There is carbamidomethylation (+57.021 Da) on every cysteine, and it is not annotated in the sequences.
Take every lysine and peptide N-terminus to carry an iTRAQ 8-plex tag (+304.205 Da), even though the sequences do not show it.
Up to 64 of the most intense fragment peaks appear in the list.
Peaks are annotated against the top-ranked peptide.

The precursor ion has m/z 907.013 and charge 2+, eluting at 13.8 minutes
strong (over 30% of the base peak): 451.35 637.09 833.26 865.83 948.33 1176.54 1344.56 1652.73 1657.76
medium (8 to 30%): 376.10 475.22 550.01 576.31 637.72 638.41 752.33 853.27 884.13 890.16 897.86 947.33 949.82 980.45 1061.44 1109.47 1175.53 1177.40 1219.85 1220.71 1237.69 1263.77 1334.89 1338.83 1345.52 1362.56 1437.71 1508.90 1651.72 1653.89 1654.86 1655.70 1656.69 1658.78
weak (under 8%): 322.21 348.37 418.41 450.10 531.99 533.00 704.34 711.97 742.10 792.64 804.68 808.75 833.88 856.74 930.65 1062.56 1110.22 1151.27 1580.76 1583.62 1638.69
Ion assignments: 451.35 y1 +K; 637.09 y3 +SV; 752.33 y4 +D; 865.83 y5 +I; 980.45 y6 +D; 1109.47 y7 +E; 1237.69 y8 +Q; 1338.83 y9 +T; 1437.71 y10 +V; 376.10 b1 +A; 475.22 b2 +V; 576.31 b3 +T; 704.34 b4 +Q; 833.26 b5 +E; 948.33 b6 +D; 1061.44 b7 +I; 1176.54 b8 +D; 1263.77 b9 +S; 1362.56 b10 +V; 1344.56 b10-H2O; 348.37 a1; 897.86 parent-H2O²⁺; 1062.56 b7 isotope; 1177.40 b8 isotope; 1345.52 b10-H2O isotope
Candidate: AVTQEDIDSVK
Assignment confidence: firm, 99%
Elemental formula: C64[13C]14H133N19[15N]2O27 | Calculated monoisotopic mass: 1812.0090 Da | Backbone bonds with an ion: 10 of 10 | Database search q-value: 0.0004 | Protein match: Multisubstrate pseudouridine synthase 7 (PUS7, Q08647) | Protein positions: 512-522 | Organism: Saccharomyces cerevisiae | Stretches of unproven order: none

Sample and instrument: This one is from Saccharomyces cerevisiae. The protein sample was treated with trypsin for digestion. The peptide ions were fragmented by CID. Fragment masses are of low resolution, good to about 0.5 m/z.